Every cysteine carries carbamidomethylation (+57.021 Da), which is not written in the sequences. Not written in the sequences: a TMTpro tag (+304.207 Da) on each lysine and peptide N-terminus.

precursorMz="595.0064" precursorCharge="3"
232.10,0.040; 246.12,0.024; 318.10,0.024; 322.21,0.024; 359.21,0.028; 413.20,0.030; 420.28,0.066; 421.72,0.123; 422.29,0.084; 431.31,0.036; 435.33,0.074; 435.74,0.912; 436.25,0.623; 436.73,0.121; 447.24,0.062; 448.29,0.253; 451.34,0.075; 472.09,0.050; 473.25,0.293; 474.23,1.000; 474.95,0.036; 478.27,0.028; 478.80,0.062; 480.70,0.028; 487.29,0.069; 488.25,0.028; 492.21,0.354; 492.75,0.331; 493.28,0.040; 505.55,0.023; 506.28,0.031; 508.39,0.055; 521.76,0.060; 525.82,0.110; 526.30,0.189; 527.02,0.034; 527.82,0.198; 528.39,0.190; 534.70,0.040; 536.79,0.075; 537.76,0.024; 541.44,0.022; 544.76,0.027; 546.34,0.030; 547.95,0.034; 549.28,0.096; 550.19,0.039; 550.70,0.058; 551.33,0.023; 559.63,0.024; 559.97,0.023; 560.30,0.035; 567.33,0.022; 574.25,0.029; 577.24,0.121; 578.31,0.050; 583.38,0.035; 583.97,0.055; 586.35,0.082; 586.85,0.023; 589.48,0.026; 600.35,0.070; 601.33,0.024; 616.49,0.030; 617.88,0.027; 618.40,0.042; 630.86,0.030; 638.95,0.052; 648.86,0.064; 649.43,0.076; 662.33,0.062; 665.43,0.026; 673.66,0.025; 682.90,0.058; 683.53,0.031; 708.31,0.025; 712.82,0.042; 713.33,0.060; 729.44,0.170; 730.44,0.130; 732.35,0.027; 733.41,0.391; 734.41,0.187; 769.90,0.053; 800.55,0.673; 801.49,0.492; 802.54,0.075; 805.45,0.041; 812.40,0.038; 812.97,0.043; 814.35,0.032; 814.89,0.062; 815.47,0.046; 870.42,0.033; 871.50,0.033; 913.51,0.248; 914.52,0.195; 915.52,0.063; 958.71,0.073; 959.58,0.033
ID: DELAHIAELQIAR
Reliability: high, 99%
Competing matches: none close
Molecular formula: C72[13C]7H132N20[15N]2O24
Theoretical neutral mass: 1781.9960 Da
Precursor error: +0.7 ppm
Share of listed intensity explained: 39%
Bonds covered: 11 of 12
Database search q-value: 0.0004
Protein: Chaperone protein ClpB (clpB, A0A291QCB4)
Residues the ladder does not order: A12-R13
Marked peaks: 435.74: b5++, 800.55: y7, 733.41: b4, 492.21: b6++, 448.29: y8-H2O++, 913.51: y8, 527.82: b7++, 526.30: y9++, 734.41: b4 13C, 729.44: y6, 549.28: b2, 600.35: y5, 487.29: y4, 420.28: b1, 662.33: b3, 550.19: b2 13C, 870.42: b5, 488.25: y4 13C, 359.21: y3, 601.33: y5 13C, 246.12: y2

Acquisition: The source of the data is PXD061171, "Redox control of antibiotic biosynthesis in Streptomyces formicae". Species sampled: Streptomyces formicae. Proteins were cut into peptides with trypsin. Fragment spectra were generated by CID and measured on Orbitrap Eclipse. Fragments were measured at unit resolution, so match them within 0.5 m/z.